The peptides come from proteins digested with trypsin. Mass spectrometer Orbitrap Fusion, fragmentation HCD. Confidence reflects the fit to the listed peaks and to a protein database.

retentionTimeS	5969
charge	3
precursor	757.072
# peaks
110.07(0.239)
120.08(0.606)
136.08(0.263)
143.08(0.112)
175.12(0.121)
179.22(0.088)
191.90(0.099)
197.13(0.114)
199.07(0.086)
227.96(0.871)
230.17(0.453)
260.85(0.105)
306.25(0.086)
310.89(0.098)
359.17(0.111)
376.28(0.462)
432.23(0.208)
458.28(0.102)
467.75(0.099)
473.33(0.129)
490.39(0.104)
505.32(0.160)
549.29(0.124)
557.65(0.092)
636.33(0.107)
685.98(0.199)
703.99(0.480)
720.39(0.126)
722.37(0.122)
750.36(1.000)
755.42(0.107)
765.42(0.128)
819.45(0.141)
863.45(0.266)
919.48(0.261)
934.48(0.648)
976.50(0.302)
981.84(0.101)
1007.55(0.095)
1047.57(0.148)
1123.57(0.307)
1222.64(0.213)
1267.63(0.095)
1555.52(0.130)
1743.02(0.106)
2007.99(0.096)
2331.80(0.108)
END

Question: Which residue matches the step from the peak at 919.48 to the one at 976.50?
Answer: They sit 57.02 apart, and that matches glycine (G) (residue mass 57.02).

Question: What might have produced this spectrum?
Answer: [TMT6plex]-MTSSNLAIVFGPNFLWSR - very strong

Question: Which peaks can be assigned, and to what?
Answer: 750.36 [b5], 934.48 [b7], 120.08 [imm F], 230.17 [cleaved tag], 1123.57 [y9], 976.50 [y8], 863.45 [b6], 919.48 [y7], 1222.64 [y10], 1047.57 [b8], 549.29 [b3], 722.37 [a5], 175.12 [y1], 359.17 [int. PNF], 636.33 [b4]

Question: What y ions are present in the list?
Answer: y1, y7, y8, y9 and y10.

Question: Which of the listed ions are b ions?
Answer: b3, b4, b5, b6, b7 and b8.

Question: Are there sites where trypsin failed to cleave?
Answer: None.

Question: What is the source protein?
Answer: Rho GTPase-activating protein 68F (RhoGAP68F, Q9VTU3), residues 420 to 437.